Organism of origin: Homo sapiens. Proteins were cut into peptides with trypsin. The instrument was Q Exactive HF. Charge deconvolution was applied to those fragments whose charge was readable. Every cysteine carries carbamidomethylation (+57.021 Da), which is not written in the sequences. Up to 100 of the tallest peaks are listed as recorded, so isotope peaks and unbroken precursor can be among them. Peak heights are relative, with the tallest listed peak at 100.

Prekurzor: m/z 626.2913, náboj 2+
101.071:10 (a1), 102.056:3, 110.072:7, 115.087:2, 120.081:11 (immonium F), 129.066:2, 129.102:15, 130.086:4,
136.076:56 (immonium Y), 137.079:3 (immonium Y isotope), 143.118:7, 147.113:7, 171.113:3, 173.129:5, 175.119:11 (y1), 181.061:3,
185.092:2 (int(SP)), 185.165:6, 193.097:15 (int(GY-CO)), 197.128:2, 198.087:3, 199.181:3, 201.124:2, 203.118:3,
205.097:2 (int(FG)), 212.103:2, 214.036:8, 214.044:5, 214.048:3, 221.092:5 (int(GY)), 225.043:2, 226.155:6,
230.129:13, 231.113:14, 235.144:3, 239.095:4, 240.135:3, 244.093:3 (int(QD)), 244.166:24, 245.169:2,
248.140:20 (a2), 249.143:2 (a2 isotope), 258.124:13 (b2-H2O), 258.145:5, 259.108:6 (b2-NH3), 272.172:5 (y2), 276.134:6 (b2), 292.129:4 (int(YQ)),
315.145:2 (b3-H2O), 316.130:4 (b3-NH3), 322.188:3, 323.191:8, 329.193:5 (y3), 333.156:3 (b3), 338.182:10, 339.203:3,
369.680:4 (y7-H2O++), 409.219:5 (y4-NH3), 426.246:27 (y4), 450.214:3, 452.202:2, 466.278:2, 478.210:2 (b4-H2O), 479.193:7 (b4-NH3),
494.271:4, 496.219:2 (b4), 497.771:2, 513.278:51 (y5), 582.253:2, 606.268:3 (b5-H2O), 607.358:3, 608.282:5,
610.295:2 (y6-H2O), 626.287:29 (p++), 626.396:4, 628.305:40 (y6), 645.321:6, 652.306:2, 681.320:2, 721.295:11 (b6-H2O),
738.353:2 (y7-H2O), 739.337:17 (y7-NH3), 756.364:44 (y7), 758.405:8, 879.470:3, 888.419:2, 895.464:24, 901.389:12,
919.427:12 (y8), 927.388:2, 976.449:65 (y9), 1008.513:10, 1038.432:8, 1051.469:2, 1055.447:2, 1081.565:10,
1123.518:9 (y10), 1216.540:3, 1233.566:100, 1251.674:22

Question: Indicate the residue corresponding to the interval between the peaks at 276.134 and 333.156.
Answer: The gap equals 57.022 and corresponds to glycine (G), which has a residue mass of 57.021.

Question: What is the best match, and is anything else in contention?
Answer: QFGYQDSPGPR, probability 99%

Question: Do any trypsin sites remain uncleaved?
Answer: No.

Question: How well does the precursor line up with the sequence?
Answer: Calculated m/z 626.2913 implies an error of 0.0 ppm.

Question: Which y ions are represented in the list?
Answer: y1, y2, y3, y4, y5, y6, y7, y8, y9 and y10.

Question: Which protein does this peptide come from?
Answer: Zinc finger protein 24 (ZNF24, P17028), residues 57 to 67.